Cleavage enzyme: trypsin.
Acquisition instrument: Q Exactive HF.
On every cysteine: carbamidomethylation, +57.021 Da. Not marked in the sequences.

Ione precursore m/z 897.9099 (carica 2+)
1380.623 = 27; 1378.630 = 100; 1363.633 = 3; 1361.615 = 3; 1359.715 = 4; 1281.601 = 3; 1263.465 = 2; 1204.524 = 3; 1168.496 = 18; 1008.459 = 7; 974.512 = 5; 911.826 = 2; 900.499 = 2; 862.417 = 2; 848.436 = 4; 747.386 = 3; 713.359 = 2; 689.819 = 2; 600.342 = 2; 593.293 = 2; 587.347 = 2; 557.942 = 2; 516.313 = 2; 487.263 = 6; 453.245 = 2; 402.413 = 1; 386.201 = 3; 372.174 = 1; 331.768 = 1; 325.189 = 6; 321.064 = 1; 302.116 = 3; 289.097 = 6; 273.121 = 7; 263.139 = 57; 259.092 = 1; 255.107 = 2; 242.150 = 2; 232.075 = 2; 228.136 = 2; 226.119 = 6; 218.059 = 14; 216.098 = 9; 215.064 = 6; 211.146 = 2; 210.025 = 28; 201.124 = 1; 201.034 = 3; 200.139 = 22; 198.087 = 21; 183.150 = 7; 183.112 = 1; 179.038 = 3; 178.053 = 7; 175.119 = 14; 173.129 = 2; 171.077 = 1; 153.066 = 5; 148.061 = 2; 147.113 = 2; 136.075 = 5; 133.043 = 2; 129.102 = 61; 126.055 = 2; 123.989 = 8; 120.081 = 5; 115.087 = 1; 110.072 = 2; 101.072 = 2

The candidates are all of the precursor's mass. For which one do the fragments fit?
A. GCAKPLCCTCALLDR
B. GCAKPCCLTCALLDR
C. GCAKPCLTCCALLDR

Best fit: A

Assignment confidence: 99%
Peaks accounted for:
mz,ion
133.04,C(cam) immonium
175.12,y1
218.06,b2
273.12,y2-NH3
289.10,b3
386.20,y3-NH3
516.31,y4
587.35,y5
689.82,y11 2+
747.39,y6
848.44,y7
1008.46,y8
1168.50,y9
1361.62,y11-NH3
1378.63,y11